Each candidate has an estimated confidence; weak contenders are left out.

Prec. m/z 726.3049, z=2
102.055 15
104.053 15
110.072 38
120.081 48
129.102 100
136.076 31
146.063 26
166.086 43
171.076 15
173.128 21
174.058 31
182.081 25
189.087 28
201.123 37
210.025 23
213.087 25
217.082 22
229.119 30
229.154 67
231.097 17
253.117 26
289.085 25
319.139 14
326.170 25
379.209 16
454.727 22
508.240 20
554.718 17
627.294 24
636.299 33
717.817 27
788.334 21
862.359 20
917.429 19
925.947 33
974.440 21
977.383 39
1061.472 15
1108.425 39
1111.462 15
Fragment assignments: imm F 120.081, y1 166.086, y8 977.383, y9 1108.425, imm H 110.072, b3-H2O 326.170, b2-H2O 213.087, y7 862.359, b2 231.097, y9(2+) 554.718, y3 379.209, imm M 104.053, a1 102.055
Peptide: ETIMDEC(cam)GHGRF 0.99
PTMs: carbamidomethylation on C7
Molecular formula: C59H90N18O21S2
Theoretical neutral mass: 1450.5969 Da
Explained intensity: 32%
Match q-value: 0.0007
Protein's organism: Homo sapiens
Neutral mass: 1450.595 Da
Order taken from the database: E1-T2, E6-H9, G10-R11

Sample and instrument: The material is from Homo sapiens. Recorded for this sample: material: prefrontal cortex, sarkosyl-insoluble filament extract; clinical group: FTLD-TDP type C; extract: sarkosyl-insoluble, chymotrypsin digest; fraction: 1. Proteins were proteolysed with chymotrypsin. Instrument used: Q Exactive Plus. Fragmentation used: HCD.